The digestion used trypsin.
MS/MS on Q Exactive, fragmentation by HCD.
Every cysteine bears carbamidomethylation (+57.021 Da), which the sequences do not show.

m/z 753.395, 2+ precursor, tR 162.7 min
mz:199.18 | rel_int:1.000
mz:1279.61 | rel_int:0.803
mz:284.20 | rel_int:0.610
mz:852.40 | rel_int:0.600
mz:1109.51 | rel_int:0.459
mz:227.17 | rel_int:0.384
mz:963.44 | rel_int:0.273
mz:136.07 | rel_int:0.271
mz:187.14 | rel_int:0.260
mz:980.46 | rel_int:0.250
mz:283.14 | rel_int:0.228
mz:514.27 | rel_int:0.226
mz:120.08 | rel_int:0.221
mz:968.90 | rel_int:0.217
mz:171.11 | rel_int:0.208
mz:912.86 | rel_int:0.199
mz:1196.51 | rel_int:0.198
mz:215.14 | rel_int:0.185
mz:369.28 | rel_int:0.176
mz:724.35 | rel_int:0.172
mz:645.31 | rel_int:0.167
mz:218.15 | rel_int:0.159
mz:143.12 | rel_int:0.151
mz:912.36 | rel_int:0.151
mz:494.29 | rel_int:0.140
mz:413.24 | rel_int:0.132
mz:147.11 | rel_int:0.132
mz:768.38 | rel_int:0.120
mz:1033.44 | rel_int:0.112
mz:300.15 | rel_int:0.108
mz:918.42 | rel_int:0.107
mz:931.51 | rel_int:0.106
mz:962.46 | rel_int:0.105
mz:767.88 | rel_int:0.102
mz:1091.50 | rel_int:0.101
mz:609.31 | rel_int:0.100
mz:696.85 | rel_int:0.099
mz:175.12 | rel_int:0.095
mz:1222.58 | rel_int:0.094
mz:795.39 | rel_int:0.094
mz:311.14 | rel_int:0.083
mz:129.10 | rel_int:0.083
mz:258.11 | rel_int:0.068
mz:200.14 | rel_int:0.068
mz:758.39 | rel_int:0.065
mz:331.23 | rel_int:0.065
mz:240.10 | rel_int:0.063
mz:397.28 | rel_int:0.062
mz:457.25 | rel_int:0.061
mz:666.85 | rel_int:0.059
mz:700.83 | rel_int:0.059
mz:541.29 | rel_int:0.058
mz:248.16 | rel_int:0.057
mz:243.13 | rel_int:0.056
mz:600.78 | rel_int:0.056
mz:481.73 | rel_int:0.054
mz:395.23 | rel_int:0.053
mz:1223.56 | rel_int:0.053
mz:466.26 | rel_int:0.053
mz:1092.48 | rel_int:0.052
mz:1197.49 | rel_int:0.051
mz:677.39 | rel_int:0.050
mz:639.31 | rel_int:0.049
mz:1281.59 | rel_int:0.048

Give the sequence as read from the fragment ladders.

The 2+ precursor at m/z 753.395 corresponds to a neutral mass of 1504.775 Da.

y ladder from the C-terminus, baseline water + proton = 19.018:
y1 147.11: +128.09 = K
y2 218.15: +71.04 = A
y3 331.23: +113.08 = L/I
y4 494.29: +163.06 = Y
y6 724.35: +230.06 = tentatively D + D
y7 795.39: +71.04 = A
y8 852.40: +57.01 = G
y9 980.46: +128.06 = Q
y10 1109.51: +129.05 = E
y11 1222.58: +113.07 = L/I
y12 1279.61: +57.03 = G
How far from the last y ion to MH+? 226.17 = tentatively L/I + L/I

b fragments, read from the N-terminus, starting with one proton (1.007):
b2 227.17: +226.16 = tentatively L/I + L/I
b3 284.20: +57.03 = G
b4 397.28: +113.08 = L/I

These steps get as far as [226.16 Da]GLEQGA[230.06 Da]YLAK, leaving the gaps open. Read L as L or I.

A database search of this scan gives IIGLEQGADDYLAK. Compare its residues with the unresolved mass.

II accounts for the 226.16 gap (calc. 226.168).
DD accounts for the 230.06 gap (calc. 230.054).
Total: 1504.777 Da calculated, 1504.775 Da from the precursor.

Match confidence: 0.99
Identified fragments: y1-H2O+ at 129.10 | imm(Y) at 136.07 | int IG-CO at 143.12 | y1+ at 147.11 | int IG at 171.11 | a2+ at 199.18 | y2-H2O+ at 200.14 | int LE-CO at 215.14 | y2+ at 218.15 | b2+ at 227.17 | int EQ-H2O at 240.10 | int LE at 243.13 | int EQ at 258.11 | b3+ at 284.20 | int GLE at 300.15 | y3+ at 331.23 | a4+ at 369.28 | b4+ at 397.28 | int IGLE at 413.24 | y9-H2O++ at 481.73 | y4+ at 494.29 | y13++ at 696.85 | y6+ at 724.35 | y7+ at 795.39 | y8+ at 852.40 | y9-H2O+ at 962.46 | y9-NH3+ at 963.44 | y9+ at 980.46 | y10-NH3+ at 1092.48 | y10+ at 1109.51 | y11+ at 1222.58 | y12+ at 1279.61